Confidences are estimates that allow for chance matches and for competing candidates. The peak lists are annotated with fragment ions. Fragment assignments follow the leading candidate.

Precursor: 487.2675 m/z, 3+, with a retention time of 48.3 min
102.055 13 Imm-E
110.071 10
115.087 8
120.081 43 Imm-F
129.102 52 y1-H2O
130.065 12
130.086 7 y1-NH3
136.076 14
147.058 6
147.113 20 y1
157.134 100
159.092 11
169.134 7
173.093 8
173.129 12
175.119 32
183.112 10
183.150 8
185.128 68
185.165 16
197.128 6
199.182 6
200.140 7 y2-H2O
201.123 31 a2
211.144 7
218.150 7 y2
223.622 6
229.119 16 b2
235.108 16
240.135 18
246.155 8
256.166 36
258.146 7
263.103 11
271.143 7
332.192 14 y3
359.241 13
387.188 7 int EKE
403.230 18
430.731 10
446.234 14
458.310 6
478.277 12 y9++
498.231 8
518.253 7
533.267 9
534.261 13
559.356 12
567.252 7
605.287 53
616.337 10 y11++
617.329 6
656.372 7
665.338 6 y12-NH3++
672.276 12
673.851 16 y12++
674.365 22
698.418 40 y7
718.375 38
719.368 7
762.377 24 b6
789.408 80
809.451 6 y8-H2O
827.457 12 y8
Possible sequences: {"IDFEKEPLGVNAK": 0.90}
Elemental formula: C66H106N16O21
Theoretical neutral mass: 1458.7718 Da
Precursor mass error: +6.0 ppm
Bond coverage: 8 of 12
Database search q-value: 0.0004
Neutral mass: 1458.781 Da

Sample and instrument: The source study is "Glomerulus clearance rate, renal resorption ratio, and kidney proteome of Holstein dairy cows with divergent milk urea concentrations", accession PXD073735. The biological material was derived from Bos taurus. Conditions of this sample: strain: German Holstein; material: kidney cortex and medulla; medium: total mixed ration, 15% crude protein. Proteins were proteolysed with trypsin. Spectra from Q Exactive HF.